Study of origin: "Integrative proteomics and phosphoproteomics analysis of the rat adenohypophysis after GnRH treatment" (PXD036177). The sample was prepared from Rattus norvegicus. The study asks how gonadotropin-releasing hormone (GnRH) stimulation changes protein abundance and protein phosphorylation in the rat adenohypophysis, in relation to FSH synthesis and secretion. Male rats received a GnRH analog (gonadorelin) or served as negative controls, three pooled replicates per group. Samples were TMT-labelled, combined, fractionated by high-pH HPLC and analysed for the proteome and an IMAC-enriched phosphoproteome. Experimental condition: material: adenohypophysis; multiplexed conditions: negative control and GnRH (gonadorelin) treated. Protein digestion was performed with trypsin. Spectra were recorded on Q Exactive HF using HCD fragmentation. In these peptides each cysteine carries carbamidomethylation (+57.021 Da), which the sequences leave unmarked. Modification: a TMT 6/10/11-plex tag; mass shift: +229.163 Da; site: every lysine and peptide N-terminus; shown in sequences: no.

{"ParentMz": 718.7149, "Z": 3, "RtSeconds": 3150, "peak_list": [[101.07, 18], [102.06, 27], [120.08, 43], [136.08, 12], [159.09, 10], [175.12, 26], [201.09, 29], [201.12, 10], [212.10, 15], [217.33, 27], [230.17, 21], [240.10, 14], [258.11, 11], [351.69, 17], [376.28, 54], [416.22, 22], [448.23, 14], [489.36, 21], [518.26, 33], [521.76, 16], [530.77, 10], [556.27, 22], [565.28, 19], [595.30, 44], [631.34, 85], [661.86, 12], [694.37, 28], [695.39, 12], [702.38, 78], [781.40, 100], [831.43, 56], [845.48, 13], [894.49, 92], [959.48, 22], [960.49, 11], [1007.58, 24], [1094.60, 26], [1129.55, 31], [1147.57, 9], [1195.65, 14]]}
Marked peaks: 101.07: imm(Q), 102.06: imm(E), 120.08: imm(F), 175.12: y1, 201.09: AE internal, 201.12: SI internal, 230.17: intact tag, 240.10: EQ-H2O internal, 258.11: EQ internal, 448.23: y3, 518.26: b3, 595.30: y4, 631.34: b4, 694.37: y5, 702.38: b5, 781.40: y6, 831.43: b6, 894.49: y7, 959.48: b7, 1007.58: y8, 1094.60: y9, 1129.55: b9-H2O, 1147.57: b9, 1195.65: y10
Candidates:
* CGAIAEQTSILSVFCLR | very high
PTMs: only the fixed ones
Elemental formula: C90[13C]4H157N24[15N]O28S2
Theoretical neutral mass: 2153.1176 Da
Mass error: +2.5 ppm
Explained intensity: 75%
Cleavages seen: 13 of 16
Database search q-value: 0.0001
Protein: Leucine-rich PPR motif-containing protein, mitochondrial (Lrpprc, Q5SGE0)
Location: 1275-1291
Taxon: Rattus norvegicus